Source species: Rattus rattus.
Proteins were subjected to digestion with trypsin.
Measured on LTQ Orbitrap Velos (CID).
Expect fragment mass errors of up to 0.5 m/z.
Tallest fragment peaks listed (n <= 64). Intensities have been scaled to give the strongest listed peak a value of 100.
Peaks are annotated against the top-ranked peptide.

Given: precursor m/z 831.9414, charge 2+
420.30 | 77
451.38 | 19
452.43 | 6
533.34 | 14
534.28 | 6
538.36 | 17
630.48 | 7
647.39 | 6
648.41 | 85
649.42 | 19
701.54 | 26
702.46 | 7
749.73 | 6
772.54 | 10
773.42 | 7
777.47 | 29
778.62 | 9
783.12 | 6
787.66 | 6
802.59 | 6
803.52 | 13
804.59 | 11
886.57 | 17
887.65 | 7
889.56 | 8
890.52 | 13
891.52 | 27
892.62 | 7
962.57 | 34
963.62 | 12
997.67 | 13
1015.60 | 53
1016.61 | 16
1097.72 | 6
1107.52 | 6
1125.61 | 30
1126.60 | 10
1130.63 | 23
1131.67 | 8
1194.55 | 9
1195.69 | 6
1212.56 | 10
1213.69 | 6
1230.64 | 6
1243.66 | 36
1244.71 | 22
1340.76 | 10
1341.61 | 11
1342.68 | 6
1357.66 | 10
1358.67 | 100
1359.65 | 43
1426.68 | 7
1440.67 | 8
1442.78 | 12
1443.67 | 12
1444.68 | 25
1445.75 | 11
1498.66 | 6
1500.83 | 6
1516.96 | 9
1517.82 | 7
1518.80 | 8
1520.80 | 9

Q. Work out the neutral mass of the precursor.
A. M = (m/z − 1.00728) × 2 = 1661.868 Da.

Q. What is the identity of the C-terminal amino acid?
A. K, that is, lysine.

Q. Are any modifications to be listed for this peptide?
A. Yes, record an iTRAQ 8-plex tag on the N-terminus and an iTRAQ 8-plex tag on K9.

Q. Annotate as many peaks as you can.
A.
m/z 451.38: y1 +K[iTRAQ8plex]
m/z 538.36: y2 +S
m/z 701.54: y3 +Y
m/z 772.54: y4 +A
m/z 886.57: y5 +N
m/z 1015.60: y6 +E
m/z 1130.63: y7 +D
m/z 1243.66: y8 +I
m/z 420.30: b1 +[iTRAQ8plex]-D
m/z 533.34: b2 +I
m/z 648.41: b3 +D
m/z 777.47: b4 +E
m/z 891.52: b5 +N
m/z 962.57: b6 +A
m/z 1125.61: b7 +Y
m/z 1212.56: b8 +S
m/z 997.67: y6-H2O
m/z 630.48: b3-H2O
m/z 1107.52: b7-H2O
m/z 1194.55: b8-H2O
m/z 452.43: y1 isotope
m/z 534.28: b2 isotope
m/z 649.42: b3 isotope
m/z 702.46: y3 isotope
m/z 778.62: b4 isotope
m/z 887.65: y5 isotope
m/z 892.62: b5 isotope
m/z 963.62: b6 isotope
m/z 1016.61: y6 isotope
m/z 1126.60: b7 isotope
m/z 1131.67: y7 isotope
m/z 1213.69: b8 isotope
m/z 1244.71: y8 isotope

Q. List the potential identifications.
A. [iTRAQ8plex]-DIDENAYSK[iTRAQ8plex] (confidence 0.99)

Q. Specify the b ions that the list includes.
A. b1, b2, b3, b4, b5, b6, b7 and b8.

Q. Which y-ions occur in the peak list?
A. y1, y2, y3, y4, y5, y6, y7 and y8.